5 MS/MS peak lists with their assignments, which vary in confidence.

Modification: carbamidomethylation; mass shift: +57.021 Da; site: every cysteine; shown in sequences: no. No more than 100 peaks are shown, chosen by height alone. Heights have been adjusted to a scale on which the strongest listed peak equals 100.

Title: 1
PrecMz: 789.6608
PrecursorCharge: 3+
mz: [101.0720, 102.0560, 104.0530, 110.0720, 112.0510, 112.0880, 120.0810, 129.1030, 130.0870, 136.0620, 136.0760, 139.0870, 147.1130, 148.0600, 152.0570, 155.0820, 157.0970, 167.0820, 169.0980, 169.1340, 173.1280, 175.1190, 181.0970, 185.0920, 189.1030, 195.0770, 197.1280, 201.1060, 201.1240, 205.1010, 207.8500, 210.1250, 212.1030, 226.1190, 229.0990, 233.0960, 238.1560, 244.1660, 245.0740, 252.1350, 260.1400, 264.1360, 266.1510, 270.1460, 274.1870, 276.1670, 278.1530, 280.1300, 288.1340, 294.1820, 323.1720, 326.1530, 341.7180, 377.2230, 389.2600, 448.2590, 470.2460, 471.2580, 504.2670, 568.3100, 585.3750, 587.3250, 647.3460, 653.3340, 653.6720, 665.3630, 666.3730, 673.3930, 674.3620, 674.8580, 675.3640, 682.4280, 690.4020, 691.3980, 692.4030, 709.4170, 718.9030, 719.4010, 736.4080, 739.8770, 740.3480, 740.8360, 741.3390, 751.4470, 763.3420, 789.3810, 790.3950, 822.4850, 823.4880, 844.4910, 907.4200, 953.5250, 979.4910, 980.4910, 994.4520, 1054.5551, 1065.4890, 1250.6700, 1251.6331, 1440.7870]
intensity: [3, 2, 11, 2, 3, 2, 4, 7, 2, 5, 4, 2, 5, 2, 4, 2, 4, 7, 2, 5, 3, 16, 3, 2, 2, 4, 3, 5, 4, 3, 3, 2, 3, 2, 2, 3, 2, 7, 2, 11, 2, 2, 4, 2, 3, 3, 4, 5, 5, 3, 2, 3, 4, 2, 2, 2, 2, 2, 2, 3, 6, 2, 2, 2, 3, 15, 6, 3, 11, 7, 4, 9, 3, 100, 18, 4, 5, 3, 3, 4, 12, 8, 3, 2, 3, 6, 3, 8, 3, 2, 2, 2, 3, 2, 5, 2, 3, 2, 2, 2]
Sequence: TMS[+79.9663]PVTDSNSDTMAS[+79.9663]PPVLTR (55%); alternatively TMSPVTDSNS[+79.9663]DTMAS[+79.9663]PPVLTR (15%); alternatively TMSPVTDS[+79.9663]NSDTMAS[+79.9663]PPVLTR (10%); alternatively TMSPVTDSNSDT[+79.9663]MAS[+79.9663]PPVLTR (10%)
The fragments leave the site open.
Interpreted peaks (first sequence): Imm-M at 104.0530; Imm-R-NH3 at 112.0880; y1+ at 175.1190; a2+ at 205.1010; b2+ at 233.0960; y2+ at 276.1670; y6++ at 341.7180; y5+ at 585.3750; y6+ at 682.4280; y7-H3PO4+ at 751.4470; y8-H3PO4+ at 822.4850; y8-H3PO4+ isotope at 823.4880; y9-H3PO4+ at 953.5250

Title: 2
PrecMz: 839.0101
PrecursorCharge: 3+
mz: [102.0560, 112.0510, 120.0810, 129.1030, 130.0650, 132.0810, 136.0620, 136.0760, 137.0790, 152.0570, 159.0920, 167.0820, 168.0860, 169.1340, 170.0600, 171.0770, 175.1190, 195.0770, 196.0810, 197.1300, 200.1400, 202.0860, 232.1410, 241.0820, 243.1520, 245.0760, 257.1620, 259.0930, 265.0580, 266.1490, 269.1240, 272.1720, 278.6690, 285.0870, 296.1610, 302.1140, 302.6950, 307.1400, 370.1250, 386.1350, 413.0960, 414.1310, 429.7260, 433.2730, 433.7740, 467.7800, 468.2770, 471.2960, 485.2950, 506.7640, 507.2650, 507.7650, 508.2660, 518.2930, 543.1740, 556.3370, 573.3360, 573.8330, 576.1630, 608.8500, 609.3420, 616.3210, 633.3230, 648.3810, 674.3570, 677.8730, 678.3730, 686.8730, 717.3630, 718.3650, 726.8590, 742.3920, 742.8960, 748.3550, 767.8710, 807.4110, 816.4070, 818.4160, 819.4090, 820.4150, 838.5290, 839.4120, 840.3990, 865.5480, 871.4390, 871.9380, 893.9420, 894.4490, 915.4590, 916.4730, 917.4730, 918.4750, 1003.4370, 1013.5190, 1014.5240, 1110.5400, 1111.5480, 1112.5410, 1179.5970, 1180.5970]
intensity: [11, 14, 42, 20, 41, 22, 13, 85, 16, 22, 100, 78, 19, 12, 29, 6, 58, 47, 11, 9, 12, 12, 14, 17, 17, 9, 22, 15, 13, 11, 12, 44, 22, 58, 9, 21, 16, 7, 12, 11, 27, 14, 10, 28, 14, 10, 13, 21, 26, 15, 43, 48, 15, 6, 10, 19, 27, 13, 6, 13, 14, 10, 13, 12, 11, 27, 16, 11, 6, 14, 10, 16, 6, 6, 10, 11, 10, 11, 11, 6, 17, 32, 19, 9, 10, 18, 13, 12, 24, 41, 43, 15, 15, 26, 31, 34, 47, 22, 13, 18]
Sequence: WDEEEEESS[+79.9663]APNS[+79.9663]PVLAPGRR (50%); alternatively WDEEEEES[+79.9663]SAPNS[+79.9663]PVLAPGRR (40%)
The fragments leave the site open.
Interpreted peaks (first sequence): Imm-E at 102.0560; Imm-W at 159.0920; y1+ at 175.1190; y4++ at 243.1520; y5++ at 278.6690; b2+ at 302.1140; y8++ at 433.2730; y8++ isotope at 433.7740; y9-H3PO4++ at 467.7800; y4+ at 485.2950; y9-H2O++ at 507.7650; y9-H2O++ isotope at 508.2660; y5+ at 556.3370; y11-H3PO4++ at 573.3360; y11-H3PO4++ isotope at 573.8330; y12-H3PO4++ at 608.8500; y8+ at 865.5480; y9-H2O+ at 1014.5240

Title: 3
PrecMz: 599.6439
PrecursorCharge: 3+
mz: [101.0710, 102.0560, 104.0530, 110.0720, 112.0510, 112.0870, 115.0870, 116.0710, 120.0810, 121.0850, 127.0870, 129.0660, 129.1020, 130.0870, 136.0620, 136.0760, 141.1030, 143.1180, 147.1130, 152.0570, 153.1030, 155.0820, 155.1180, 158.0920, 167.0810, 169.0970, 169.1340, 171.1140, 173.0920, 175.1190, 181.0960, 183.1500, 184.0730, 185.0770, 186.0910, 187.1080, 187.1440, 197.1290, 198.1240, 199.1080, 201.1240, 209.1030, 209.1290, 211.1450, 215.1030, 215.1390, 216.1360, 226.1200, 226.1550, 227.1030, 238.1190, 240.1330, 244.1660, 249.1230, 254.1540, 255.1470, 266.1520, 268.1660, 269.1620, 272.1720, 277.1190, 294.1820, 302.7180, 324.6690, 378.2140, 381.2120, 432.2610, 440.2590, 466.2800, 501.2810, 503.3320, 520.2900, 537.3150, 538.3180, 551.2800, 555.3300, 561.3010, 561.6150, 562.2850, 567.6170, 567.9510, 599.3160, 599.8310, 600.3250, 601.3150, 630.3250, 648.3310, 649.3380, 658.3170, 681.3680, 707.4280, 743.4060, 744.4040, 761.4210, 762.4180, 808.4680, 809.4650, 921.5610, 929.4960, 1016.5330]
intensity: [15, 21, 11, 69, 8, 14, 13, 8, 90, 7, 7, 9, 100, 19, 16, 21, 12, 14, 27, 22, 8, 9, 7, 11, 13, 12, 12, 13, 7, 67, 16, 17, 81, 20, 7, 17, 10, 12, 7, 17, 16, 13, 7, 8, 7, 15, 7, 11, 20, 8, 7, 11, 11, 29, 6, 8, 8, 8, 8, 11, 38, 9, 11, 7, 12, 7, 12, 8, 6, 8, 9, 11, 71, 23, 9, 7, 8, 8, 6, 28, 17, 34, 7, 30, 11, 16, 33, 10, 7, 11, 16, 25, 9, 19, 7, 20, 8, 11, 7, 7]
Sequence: KPTITAASS[+79.9663]VISEKER (70%); alternatively KPTITAAS[+79.9663]SVISEKER (20%)
The fragments leave the site open.
Interpreted peaks (first sequence): Imm-E at 102.0560; Imm-R-NH3 at 112.0870; y1-NH3+ at 158.0920; y1+ at 175.1190; b2-NH3+ at 209.1290; b2+ at 226.1550; y5++ at 324.6690; y6++ at 381.2120; y3+ at 432.2610; y4+ at 561.3010; y5-H2O+ at 630.3250; y5+ at 648.3310; y5+ isotope at 649.3380; y6-H2O+ at 743.4060; y6-H2O+ isotope at 744.4040; y6+ at 761.4210; y6+ isotope at 762.4180; y8-H3PO4+ at 929.4960; y9-H3PO4+ at 1016.5330

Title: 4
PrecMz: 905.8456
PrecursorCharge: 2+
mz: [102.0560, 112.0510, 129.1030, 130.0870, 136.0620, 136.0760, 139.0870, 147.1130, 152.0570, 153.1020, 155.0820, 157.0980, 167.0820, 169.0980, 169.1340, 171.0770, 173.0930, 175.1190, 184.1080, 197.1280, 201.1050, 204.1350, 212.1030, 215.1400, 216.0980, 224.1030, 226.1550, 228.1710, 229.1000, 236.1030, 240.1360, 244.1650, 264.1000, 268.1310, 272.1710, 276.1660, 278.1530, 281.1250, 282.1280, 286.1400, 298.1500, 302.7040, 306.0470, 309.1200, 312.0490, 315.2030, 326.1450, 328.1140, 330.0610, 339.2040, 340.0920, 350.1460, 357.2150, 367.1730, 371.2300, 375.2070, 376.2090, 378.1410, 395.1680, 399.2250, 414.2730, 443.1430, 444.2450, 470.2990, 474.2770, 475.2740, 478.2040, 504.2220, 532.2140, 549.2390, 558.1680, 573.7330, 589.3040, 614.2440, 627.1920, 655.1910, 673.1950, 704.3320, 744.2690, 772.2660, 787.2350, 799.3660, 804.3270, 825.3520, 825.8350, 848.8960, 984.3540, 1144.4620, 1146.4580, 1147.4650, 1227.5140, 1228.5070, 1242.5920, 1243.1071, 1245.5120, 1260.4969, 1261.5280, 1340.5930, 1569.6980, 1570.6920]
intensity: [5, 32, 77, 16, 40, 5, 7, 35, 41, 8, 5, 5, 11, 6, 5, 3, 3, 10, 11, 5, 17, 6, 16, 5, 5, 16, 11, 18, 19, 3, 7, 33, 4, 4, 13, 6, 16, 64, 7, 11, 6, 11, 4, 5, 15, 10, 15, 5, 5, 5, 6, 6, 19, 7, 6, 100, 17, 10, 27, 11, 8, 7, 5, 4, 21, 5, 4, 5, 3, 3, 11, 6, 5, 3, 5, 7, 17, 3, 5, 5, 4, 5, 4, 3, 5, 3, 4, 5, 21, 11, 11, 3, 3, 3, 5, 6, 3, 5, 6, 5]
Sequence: ATS[+79.9663]PNNPDDDDDVPMK (90%); alternatively AT[+79.9663]SPNNPDDDDDVPMK (5%)
The fragments leave the site open.
Backbone bonds with an ion: 10 of 15
Stretches of unproven order: A1-T2, P4-N5, P7-D10
Interpreted peaks (first sequence): y1-H2O+ at 129.1030; y1-NH3+ at 130.0870; y1+ at 147.1130; b2-H2O+ at 155.0820; b2+ at 173.0930; y2+ at 278.1530; internal PNN at 326.1450; internal PDD at 328.1140; b3+ at 340.0920; y3+ at 375.2070; y3+ isotope at 376.2090; internal PDDD at 443.1430; y4+ at 474.2770; internal PDDDD at 558.1680; y10++ at 573.7330; y5+ at 589.3040; internal PDDDDD at 673.1950; y6+ at 704.3320; b7-H2O+ at 744.2690; y10+ at 1146.4580; y10+ isotope at 1147.4650; y11+ at 1260.4969

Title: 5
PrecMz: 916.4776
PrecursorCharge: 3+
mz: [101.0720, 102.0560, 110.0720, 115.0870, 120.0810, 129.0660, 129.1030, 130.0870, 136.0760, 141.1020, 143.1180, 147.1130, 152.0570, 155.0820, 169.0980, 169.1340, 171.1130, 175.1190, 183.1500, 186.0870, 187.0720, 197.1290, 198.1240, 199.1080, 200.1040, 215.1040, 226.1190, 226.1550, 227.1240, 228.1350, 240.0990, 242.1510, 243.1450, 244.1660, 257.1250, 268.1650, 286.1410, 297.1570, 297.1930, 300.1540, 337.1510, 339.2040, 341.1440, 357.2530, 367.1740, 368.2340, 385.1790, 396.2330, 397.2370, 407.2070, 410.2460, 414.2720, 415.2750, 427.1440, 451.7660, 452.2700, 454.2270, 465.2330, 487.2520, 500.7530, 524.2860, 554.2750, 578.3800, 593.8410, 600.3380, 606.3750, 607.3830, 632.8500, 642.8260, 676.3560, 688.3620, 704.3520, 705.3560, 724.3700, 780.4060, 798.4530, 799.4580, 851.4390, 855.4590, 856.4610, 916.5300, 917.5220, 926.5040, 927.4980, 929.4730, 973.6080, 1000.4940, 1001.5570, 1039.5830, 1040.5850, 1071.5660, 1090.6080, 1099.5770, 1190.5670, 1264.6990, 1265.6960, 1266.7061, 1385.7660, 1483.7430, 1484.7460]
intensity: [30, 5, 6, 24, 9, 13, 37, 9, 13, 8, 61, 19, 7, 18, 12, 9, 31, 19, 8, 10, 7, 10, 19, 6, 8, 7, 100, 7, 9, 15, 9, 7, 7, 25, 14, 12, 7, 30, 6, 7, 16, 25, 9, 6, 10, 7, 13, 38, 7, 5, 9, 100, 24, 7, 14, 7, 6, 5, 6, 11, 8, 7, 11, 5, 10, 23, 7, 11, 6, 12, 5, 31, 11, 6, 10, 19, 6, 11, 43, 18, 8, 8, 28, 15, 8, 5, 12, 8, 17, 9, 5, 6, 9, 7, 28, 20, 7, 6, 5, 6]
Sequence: GRLS[+79.9663]PLPQAVQGAQPQLAGPTGEPGIK (99%)
Backbone bonds with an ion: 12 of 26
Stretches of unproven order: G1-L6, P7-Q8, Q11-G12, A13-Q14, P15-Q16, G19-T21, G22-E23, P24-I26
Interpreted peaks: Imm-Q at 101.0720; Imm-E at 102.0560; y1-H2O+ at 129.1030; y1-NH3+ at 130.0870; y1+ at 147.1130; internal AGP at 226.1190; internal AGP isotope at 227.1240; internal LAG at 242.1510; internal QGA at 257.1250; internal PGI at 268.1650; internal PQA at 297.1570; internal LPQ at 339.2040; internal GEPG at 341.1440; b4-H3PO4+ at 396.2330; b4-H3PO4+ isotope at 397.2370; y4+ at 414.2720; y4+ isotope at 415.2750; b9-H3PO4++ at 451.7660; b9-H3PO4++ isotope at 452.2700; b8++ at 465.2330; b9++ at 500.7530; internal PQAVQ at 524.2860; b12-H3PO4++ at 593.8410; y6+ at 600.3380; b6-H3PO4+ at 606.3750; b6-H3PO4+ isotope at 607.3830; y13++ at 632.8500; b12++ at 642.8260; a6+ at 676.3560; y14-NH3++ at 688.3620; b6+ at 704.3520; b6+ isotope at 705.3560; y9+ at 855.4590; y9+ isotope at 856.4610; y10+ at 926.5040; b8+ at 929.4730; b9+ at 1000.4940; y11+ at 1039.5830; y11+ isotope at 1040.5850; b10+ at 1099.5770; y13+ at 1264.6990; y13+ isotope at 1265.6960; y13+ 2nd isotope at 1266.7061; b14-H3PO4+ at 1385.7660; b14+ at 1483.7430; b14+ isotope at 1484.7460

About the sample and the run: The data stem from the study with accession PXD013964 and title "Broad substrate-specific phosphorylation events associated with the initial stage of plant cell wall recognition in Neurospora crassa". The sample was sourced from Neurospora crassa. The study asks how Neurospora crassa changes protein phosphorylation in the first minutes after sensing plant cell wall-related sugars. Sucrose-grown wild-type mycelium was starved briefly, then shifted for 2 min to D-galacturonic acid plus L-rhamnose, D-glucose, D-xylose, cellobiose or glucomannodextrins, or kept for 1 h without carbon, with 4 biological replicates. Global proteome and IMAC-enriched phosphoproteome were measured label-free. Proteolytic enzyme: trypsin. Data acquired on Q Exactive.